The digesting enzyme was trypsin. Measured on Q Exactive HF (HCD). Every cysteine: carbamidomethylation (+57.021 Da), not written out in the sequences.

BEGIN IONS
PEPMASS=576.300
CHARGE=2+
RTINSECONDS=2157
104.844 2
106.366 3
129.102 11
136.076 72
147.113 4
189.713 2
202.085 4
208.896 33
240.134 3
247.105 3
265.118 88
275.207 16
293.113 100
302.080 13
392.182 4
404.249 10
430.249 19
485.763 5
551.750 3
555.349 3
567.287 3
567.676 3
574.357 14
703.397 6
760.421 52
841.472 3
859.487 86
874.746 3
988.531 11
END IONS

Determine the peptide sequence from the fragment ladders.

A neutral mass of 1150.585 Da follows from the precursor at m/z 576.300 with charge 2+.

y ladder, starting at 19.018 for water plus a proton, read from the C-terminus:
y1 147.113: +128.095 = K
y2 275.207: +128.094 = K
y3 404.249: +129.042 = E
y5 574.357: +170.108 = a gap that fits A + V, or G + L/I (order open)
y6 703.397: +129.040 = E
y7 760.421: +57.024 = G
y8 859.487: +99.066 = V
y9 988.531: +129.044 = E
From the last y ion to the whole peptide (MH+): 163.06 = Y

b ladder (N-terminus first), start = proton (1.007):
b2 293.113: +292.106 = a gap that fits E + Y (order open)
b3 392.182: +99.069 = V

Result: YEVGE[gap 170.108]EKK, incomplete where a mass is shown.

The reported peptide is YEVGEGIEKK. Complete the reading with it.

The gap of 170.108 is GI, calculated 170.106.
The peptide's calculated mass is 1150.587 Da.

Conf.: 99%
Peaks accounted for: 147.113 (y(1)), 275.207 (y(2)), 404.249 (y(3)), 574.357 (y(5)), 703.397 (y(6)), 760.421 (y(7)), 859.487 (y(8)), 430.249 (y(8)++), 988.531 (y(9)), 293.113 (b(2)), 392.182 (b(3)), 129.102 (y(1)-H2O), 841.472 (y(8)-H2O), 485.763 (y(9)-H2O++), 265.118 (a(2)), 136.076 (immonium Y)